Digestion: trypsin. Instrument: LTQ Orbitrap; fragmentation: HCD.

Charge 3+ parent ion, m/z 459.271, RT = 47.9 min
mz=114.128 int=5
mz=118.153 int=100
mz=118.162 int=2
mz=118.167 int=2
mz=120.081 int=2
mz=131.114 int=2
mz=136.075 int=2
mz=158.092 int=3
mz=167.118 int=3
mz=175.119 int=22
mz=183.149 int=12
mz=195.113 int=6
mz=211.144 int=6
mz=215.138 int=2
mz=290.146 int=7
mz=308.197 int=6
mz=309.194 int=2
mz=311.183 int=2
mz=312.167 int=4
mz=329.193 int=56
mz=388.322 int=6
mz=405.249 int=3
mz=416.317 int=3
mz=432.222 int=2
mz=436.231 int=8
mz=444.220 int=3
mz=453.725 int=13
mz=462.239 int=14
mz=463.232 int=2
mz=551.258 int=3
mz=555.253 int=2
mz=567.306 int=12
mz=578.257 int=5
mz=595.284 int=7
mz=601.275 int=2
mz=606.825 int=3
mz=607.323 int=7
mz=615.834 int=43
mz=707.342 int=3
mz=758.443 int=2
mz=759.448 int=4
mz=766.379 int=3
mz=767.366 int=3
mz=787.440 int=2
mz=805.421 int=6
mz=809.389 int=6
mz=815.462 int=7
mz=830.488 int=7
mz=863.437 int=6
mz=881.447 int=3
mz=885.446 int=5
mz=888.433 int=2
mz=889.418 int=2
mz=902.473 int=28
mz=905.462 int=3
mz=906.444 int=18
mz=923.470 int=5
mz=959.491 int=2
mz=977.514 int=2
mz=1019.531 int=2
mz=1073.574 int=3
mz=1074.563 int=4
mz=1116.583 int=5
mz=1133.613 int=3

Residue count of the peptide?
It has 12 residues.

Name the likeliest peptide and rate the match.
[Dimethyl:2H(4)]-LPPLPPREDGPR (confidence 90%)

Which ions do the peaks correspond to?
175.119 y_1, 329.193 y_3, 444.220 y_4, 923.470 y_8, 462.239 y_8(2+), 1133.613 y_10, 567.306 y_10(2+), 615.834 y_11(2+), 158.092 y_1-NH3, 311.183 y_3-H2O, 312.167 y_3-NH3, 555.253 y_5-H2O, 809.389 y_7-NH3, 905.462 y_8-H2O, 906.444 y_8-NH3, 453.725 y_8-NH3(2+), 1019.531 y_9-NH3, 1116.583 y_10-NH3, 606.825 y_11-H2O(2+), 607.323 y_11-NH3(2+), 118.153 a_1, 167.118 internal-PP-CO, 183.149 internal-PL-CO, 195.113 internal-PP, 211.144 internal-PL, 308.197 internal-PPL, 405.249 internal-PPLP, 595.284 internal-PPRED

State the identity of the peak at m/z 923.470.
The peak at m/z 923.470 is the ion y_8, which here means the last 8 residues (PPREDGPR), charge 1+.

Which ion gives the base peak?
The peak at m/z 118.153 is assigned to a_1, which represents the first residue (L), charge 1+, minus CO.